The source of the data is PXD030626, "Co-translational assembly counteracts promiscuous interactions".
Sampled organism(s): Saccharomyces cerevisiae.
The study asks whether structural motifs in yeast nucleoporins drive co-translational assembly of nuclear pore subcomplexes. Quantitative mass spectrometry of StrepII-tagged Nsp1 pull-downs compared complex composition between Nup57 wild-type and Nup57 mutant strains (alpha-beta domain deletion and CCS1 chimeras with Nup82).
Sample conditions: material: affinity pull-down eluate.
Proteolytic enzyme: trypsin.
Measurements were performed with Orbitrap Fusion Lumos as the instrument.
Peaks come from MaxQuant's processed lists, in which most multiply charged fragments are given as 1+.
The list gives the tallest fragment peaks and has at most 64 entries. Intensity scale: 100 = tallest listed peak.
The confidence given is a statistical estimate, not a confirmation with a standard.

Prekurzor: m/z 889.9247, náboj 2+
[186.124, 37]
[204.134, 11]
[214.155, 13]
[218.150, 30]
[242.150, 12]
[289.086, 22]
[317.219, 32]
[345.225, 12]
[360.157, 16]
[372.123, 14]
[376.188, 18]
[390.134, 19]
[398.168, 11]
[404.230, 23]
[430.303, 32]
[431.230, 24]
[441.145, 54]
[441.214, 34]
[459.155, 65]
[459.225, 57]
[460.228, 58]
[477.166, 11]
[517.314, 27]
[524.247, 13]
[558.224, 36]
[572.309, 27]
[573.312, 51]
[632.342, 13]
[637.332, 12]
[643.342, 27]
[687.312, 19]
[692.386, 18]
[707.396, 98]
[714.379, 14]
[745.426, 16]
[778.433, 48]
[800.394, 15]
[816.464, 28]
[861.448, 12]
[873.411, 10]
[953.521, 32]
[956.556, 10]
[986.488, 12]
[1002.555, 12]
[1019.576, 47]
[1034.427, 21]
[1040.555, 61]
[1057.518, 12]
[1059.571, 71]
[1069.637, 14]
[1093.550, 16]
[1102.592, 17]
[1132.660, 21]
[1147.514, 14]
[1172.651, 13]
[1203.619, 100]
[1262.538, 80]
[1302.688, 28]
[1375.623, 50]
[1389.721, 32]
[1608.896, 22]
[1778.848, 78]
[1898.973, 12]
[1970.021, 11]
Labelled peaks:
ion	m/z
y(2) +AK	218.150
y(3) +W	404.230
y(4) +I	517.314
y(5) +D	632.342
y(6) +L	745.426
y(7) +A	816.464
y(8) +H	953.521
y(9) +S	1040.555
y(10) +Y	1203.619
y(11) +V	1302.688
y(12) +S	1389.721
b(2) +(ac)-MD	289.086
b(3) +T	390.134
b(4) +S	477.166
b(9)	1034.427
b(10) +L	1147.514
b(11) +D	1262.538
b(12) +I	1375.623
b(3)-H2O	372.123
b(4)-H2O	459.155
b(5)-H2O	558.224
p	1778.848
Candidate: (ac)-MDTSVYSHALDIWAK
Estimated confidence: 0.99
Modifications: acetylation on the N-terminus
Precursor error: +0.2 ppm
Share of listed intensity explained: 43%
Bond coverage: 12 of 14
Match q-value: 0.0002
Source protein: Protein CASP (COY1, P34237)
Residues: 1-15
Species: Saccharomyces cerevisiae